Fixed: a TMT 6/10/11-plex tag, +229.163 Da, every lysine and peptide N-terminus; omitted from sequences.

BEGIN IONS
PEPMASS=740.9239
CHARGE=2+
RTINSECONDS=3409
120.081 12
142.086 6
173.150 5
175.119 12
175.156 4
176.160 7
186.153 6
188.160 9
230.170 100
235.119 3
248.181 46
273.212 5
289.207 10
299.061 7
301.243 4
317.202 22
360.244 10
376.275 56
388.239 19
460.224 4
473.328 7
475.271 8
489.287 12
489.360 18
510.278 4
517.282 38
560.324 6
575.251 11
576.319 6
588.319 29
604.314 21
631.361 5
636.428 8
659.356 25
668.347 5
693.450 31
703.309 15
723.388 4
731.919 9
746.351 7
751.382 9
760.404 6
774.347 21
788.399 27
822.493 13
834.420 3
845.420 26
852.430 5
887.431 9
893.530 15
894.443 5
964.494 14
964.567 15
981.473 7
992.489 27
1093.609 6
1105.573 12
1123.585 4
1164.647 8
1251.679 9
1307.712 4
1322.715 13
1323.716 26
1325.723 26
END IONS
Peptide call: SAEAAEGFIK (99%)
Modified residues: only the fixed ones
Elemental formula: C61[13C]8H111N13[15N]2O20
Theoretical neutral mass: 1479.8339 Da
Share of listed intensity explained: 63%
Backbone bonds with an ion: 9 of 9
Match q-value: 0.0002
Residues the ladder does not order: none
Assigned peaks: 120.081 [Imm-F], 230.170 [cleaved tag], 289.207 [a1], 317.202 [b1], 360.244 [a2], 376.275 [y1], 388.239 [b2], 489.287 [a3], 489.360 [y2], 517.282 [b3], 560.324 [a4], 588.319 [b4], 631.361 [a5], 636.428 [y3], 659.356 [b5], 693.450 [y4], 731.919 [p-H2O^2+], 760.404 [a6], 788.399 [b6], 822.493 [y5], 845.420 [b7], 893.530 [y6], 964.494 [a8], 964.567 [y7], 992.489 [b8], 1093.609 [y8], 1105.573 [b9], 1164.647 [y9]

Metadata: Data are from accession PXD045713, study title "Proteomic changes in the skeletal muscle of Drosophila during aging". Biological source: Drosophila melanogaster. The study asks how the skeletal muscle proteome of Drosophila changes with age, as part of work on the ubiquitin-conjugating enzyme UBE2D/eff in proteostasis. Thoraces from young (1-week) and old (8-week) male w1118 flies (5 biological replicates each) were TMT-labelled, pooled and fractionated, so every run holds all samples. Conditions of this sample: run type: fraction series; strain: w1118; material: thorax (skeletal muscle), male; mixed conditions: age 1 week and 8 weeks; fraction: 13. enzyme=trypsin. Acquisition details: instrument Orbitrap Fusion, fragmentation HCD.